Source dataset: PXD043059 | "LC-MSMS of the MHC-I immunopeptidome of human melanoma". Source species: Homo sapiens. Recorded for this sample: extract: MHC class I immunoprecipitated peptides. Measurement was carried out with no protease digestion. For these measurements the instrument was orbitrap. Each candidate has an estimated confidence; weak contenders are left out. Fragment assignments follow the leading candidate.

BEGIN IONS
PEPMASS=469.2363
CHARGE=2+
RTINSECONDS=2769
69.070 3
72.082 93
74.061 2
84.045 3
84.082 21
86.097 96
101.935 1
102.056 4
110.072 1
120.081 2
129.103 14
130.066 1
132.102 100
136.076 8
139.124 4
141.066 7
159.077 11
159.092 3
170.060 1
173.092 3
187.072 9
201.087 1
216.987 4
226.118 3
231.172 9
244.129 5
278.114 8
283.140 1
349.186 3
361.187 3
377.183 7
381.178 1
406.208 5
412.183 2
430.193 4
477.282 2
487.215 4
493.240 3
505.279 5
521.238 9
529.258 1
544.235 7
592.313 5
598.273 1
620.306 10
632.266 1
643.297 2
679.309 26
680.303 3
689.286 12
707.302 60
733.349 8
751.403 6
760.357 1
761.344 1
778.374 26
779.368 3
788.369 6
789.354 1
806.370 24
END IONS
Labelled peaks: 132.102 -> y1 +I, 231.172 -> y2 +V, 751.403 -> y7, 187.072 -> b2 +GE, 430.193 -> b4 +DK, 487.215 -> b5 +G, 544.235 -> b6 +G, 707.302 -> b7 +Y, 806.370 -> b8 +V, 412.183 -> b4-H2O, 689.286 -> b7-H2O, 788.369 -> b8-H2O, 789.354 -> b8-NH3, 159.077 -> a2, 679.309 -> a7, 778.374 -> a8, 244.129 -> int(DK), 278.114 -> int(GGY), 377.183 -> int(GGYV), 406.208 -> int(KGGY), 72.082 -> Imm-V, 84.045 -> Imm-E-H2O, 84.082 -> Imm-K-NH3, 86.097 -> Imm-L/I, 102.056 -> Imm-E, 136.076 -> Imm-Y
Match: GEDKGGYVI (very strong)
Formula: C41H64N10O15
Monoisotopic mass: 936.4553 Da
Precursor mass error: +3.0 ppm
Bond coverage: 6 of 8